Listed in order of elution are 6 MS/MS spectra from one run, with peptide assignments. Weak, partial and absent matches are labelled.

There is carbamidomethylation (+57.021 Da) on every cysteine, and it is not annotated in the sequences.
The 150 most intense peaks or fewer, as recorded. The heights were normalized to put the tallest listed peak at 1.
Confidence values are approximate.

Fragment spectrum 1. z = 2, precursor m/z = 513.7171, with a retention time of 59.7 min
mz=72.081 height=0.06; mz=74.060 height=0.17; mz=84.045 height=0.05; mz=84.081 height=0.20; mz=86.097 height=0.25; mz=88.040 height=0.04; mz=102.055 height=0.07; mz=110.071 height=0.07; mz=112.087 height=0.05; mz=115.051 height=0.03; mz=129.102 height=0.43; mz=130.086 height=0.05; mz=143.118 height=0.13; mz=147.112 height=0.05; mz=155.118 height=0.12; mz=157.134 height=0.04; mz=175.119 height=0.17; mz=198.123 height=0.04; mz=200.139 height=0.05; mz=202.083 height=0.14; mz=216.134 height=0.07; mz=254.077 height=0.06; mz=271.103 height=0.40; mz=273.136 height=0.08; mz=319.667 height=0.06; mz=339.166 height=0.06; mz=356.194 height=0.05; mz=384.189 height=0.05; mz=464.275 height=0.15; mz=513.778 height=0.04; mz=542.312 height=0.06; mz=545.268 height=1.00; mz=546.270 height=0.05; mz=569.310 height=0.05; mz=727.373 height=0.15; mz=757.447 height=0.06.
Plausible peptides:
1. SNS[Phospho]LPSGER, probability 0.75
Identified fragments: 175.119 y_1+; 545.268 y_5+; 273.136 y_5++; 202.083 b_2+; 727.373 y_7-H3PO4+; 271.103 b_3-H3PO4+; 384.189 b_4-H3PO4+; 84.045 immonium E-H2O; 86.097 immonium L/I; 102.055 immonium E; 112.087 immonium R-NH3; 546.270 y_5+ 13C

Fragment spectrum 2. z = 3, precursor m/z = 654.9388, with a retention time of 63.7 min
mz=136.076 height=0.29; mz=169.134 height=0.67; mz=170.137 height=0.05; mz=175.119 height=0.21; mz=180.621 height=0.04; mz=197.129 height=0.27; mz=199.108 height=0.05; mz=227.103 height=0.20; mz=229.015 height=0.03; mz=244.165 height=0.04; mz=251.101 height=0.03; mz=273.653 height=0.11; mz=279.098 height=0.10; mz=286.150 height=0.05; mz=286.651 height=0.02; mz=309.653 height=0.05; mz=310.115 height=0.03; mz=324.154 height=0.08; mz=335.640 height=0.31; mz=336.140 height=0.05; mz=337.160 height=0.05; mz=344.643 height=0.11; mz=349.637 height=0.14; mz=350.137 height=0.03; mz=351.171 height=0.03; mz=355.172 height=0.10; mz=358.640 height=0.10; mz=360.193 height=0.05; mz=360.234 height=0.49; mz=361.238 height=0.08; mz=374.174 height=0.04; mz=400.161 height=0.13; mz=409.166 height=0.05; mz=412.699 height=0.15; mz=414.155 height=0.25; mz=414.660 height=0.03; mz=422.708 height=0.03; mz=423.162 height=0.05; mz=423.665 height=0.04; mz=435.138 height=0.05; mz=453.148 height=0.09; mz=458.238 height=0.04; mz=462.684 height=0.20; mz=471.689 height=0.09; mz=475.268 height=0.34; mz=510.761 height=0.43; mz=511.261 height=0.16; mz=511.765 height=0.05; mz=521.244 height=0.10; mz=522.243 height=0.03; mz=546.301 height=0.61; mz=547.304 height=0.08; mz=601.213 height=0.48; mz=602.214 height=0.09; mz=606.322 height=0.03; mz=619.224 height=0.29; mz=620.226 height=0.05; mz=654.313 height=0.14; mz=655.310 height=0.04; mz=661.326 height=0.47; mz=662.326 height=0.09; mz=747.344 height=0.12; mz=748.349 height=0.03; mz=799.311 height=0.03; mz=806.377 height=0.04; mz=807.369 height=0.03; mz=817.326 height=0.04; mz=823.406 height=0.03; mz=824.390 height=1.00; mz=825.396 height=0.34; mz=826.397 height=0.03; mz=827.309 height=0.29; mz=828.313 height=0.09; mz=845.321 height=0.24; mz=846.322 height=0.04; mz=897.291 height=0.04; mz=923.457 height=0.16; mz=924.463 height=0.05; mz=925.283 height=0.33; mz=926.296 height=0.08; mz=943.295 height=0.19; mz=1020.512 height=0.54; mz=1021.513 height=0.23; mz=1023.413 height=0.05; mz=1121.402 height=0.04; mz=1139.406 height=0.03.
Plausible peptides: unknown

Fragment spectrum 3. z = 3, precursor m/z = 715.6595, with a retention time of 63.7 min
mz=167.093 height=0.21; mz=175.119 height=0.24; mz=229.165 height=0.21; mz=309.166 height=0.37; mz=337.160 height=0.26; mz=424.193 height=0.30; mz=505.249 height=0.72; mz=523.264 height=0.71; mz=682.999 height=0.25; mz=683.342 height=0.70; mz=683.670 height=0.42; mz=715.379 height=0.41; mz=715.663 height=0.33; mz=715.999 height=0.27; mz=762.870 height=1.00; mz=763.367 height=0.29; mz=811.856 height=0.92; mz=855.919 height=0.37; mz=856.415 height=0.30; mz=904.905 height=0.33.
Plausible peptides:
1. AAGHSVPAPRDS[Phospho]TEDEAAGVK, probability 0.35
2. AAGHSVPAPRDST[Phospho]EDEAAGVK, probability 0.20
The peaks do not settle the modification site.
Identified fragments (top candidate): 811.856 y_15++; 904.905 y_17++; 337.160 b_4+; 424.193 b_5+; 523.264 b_6+; 762.870 y_15-H3PO4++; 855.919 y_17-H3PO4++; 505.249 b_6-H2O+; 309.166 a_4+; 682.999 precursor-H3PO4+++; 763.367 y_15-H3PO4++ 13C; 856.415 y_17-H3PO4++ 13C

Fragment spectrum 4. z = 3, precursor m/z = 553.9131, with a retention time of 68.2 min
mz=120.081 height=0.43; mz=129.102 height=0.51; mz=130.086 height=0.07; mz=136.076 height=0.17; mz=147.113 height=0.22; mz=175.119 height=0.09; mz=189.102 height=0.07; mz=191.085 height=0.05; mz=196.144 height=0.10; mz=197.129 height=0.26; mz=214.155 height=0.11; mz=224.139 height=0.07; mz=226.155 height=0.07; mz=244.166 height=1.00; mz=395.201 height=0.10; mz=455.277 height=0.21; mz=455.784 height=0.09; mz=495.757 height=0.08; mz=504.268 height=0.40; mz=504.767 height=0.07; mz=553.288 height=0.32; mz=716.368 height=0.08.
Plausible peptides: unknown

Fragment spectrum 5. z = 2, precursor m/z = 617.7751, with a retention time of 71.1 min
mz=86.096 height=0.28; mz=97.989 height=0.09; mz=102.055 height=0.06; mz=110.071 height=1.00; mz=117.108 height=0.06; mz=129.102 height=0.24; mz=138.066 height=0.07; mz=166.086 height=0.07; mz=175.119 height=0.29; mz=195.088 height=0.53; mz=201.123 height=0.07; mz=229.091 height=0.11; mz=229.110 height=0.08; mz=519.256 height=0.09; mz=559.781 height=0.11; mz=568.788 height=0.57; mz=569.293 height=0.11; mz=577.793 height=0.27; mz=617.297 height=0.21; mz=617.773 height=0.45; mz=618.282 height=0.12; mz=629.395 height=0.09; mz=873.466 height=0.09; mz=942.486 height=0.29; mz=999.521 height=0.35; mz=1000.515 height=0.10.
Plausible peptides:
1. HGS[Phospho]EDIIVER, probability 0.85
Elemental formula: C48H80N15O21P; Precursor mass error: -2.8 ppm; Source protein: Vacuolar protein sorting-associated protein 54 (vps-54, Q22639); Taxon: Caenorhabditis elegans; Order not fixed by the main ion series: H1-G2, E4-D5, I6-E9
Identified fragments: 175.119 y_1+; 629.395 y_5+; 873.466 y_7+; 195.088 b_2+; 942.486 y_8-H3PO4+; 999.521 y_9-H3PO4+; 568.788 precursor-H3PO4++; 617.773 precursor++; 86.096 immonium L/I; 102.055 immonium E; 110.071 immonium H; 569.293 precursor-H3PO4++ 13C

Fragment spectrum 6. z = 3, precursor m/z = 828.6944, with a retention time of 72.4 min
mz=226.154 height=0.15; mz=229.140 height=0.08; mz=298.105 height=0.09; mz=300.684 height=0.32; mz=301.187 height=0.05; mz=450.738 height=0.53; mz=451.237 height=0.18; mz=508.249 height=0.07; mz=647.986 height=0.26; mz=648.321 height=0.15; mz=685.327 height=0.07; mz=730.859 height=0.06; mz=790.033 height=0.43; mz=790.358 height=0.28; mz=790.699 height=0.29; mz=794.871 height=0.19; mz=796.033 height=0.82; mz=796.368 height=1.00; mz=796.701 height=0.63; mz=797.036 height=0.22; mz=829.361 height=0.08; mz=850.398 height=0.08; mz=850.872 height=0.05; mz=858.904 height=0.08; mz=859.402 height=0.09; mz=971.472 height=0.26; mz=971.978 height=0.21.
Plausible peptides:
1. EGEEPKQEVS[Phospho]FEDGQDTRAPR, probability 0.90
Elemental formula: C99H155N30O43P; Precursor mass error: +0.5 ppm; Source protein: Hyaluronan/mRNA-binding protein domain-containing protein (vig-1, H2KYR1); Taxon: Caenorhabditis elegans; Order not fixed by the main ion series: E1-E12, G14-D16, T17-R21
Identified fragments: 300.684 y_5++; 450.738 y_8++; 508.249 y_9++; 794.871 y_14-H3PO4++; 858.904 y_15-H3PO4++; 971.472 y_17-H3PO4++; 298.105 b_3-H2O+; 796.033 precursor-H3PO4+++; 226.154 internal PK; 301.187 y_5++ 13C; 451.237 y_8++ 13C; 796.368 precursor-H3PO4+++ 13C; 796.701 precursor-H3PO4+++ 13C2; 797.036 precursor-H3PO4+++ 13C3; 859.402 y_15-H3PO4++ 13C; 971.978 y_17-H3PO4++ 13C

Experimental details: Species: Caenorhabditis elegans. The sample: material: whole animals, neuronal proteins labelled by TurboID; genotype: pan-neuronal pkc-1(A160E) gain of function; pan-neuronal TurboID; time: young adult; extract: streptavidin-enriched proteins, phosphopeptides. The peptides come from proteins digested with trypsin. The peptide ions were fragmented by HCD; the mass spectrometer was Q Exactive HF.